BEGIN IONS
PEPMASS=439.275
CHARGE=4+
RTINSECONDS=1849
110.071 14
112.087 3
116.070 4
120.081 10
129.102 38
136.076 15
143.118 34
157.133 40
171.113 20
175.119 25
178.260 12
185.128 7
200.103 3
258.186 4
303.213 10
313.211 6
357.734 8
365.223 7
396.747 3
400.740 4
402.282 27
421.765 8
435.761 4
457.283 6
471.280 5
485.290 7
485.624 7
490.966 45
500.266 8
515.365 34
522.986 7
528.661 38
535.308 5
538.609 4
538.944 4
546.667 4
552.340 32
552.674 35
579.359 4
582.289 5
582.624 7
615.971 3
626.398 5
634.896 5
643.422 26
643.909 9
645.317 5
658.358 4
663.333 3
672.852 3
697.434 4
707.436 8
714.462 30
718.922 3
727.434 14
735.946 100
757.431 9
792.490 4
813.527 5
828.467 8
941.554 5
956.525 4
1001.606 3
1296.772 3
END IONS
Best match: VAIGQKRSTVAQLVKR
Certainty: almost certain, 99%
Other candidates: none close
Intensity explained: 71%
Bonds covered: 13 of 15
Measured neutral mass: 1753.071 Da
Peaks accounted for: 175.119 y_1, 303.213 y_2, 402.282 y_3, 515.365 y_4, 258.186 y_4^2+, 643.422 y_5, 714.462 y_6, 357.734 y_6^2+, 813.527 y_7, 1001.606 y_9, 579.359 y_10^2+, 707.436 y_12^2+, 735.946 y_13^2+, 490.966 y_13^3+, 792.490 y_14^2+, 528.661 y_14^3+, 396.747 y_14^4+, 552.340 y_15^3+, 171.113 b_2, 941.554 b_9, 471.280 b_9^2+, 626.398 y_5-NH3, 697.434 y_6-NH3, 634.896 y_11-NH3^2+, 727.434 y_13-NH3^2+, 143.118 a_2, 157.133 int AI-CO, 185.128 int AI, 200.103 int AQ, 112.087 immonium R-NH3, 552.674 y_15^3+ 13C

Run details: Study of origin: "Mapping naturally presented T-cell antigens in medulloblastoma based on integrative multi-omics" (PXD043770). Material from Homo sapiens was analysed. Experimental condition: material: brain tumor tissue; clinical group: medulloblastoma; extract: HLA class II immunoprecipitation (Tü39 and L243). Peptides analyzed as is, no protease digest. Fragmentation by HCD; spectra measured on Orbitrap Fusion Lumos.